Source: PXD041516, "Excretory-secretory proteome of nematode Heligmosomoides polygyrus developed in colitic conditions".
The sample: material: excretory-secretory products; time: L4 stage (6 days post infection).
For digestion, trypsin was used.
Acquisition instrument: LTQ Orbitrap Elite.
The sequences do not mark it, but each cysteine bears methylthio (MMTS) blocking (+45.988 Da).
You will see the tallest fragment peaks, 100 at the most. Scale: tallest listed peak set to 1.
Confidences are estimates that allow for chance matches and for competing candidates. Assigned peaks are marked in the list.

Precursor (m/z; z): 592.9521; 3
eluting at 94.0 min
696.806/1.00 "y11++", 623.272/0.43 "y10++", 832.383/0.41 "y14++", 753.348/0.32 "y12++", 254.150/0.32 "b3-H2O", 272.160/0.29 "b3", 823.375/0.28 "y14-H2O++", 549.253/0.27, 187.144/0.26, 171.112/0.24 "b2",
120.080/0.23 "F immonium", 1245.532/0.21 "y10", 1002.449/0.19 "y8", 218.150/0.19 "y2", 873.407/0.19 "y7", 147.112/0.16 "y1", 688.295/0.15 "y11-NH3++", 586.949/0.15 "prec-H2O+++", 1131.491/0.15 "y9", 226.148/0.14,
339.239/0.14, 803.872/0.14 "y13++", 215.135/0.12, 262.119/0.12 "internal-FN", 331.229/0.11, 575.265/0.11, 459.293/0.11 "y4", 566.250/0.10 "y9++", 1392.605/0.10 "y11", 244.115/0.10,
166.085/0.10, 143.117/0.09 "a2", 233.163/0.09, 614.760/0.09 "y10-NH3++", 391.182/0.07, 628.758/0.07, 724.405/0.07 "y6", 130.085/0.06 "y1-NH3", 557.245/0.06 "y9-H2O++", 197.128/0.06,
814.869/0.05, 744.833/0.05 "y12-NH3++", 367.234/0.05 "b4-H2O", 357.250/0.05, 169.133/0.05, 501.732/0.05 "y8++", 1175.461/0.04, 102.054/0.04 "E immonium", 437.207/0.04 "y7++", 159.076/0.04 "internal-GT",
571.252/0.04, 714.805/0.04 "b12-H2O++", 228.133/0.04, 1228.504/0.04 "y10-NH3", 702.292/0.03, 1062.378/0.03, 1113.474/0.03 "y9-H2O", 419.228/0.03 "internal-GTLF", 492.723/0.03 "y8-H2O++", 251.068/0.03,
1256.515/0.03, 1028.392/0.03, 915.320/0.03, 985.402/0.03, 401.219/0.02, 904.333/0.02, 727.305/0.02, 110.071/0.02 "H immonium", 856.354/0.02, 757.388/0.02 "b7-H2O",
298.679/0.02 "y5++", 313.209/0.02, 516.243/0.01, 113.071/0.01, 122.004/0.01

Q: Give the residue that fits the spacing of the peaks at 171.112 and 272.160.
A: They sit 101.048 apart, and that matches threonine (T) (residue mass 101.048).

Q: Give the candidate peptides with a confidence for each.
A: LGTLFNEECQHQLAK
Posterior probability: 99%

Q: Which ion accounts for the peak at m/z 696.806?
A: At m/z 696.806 the ion is y11++, which denotes the last 11 residues (FNEECQHQLAK), charge 2+.

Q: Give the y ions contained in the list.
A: y1, y2, y4, y5, y6, y7, y8, y9, y10, y11, y12, y13 and y14.

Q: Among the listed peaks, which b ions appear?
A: b2 and b3.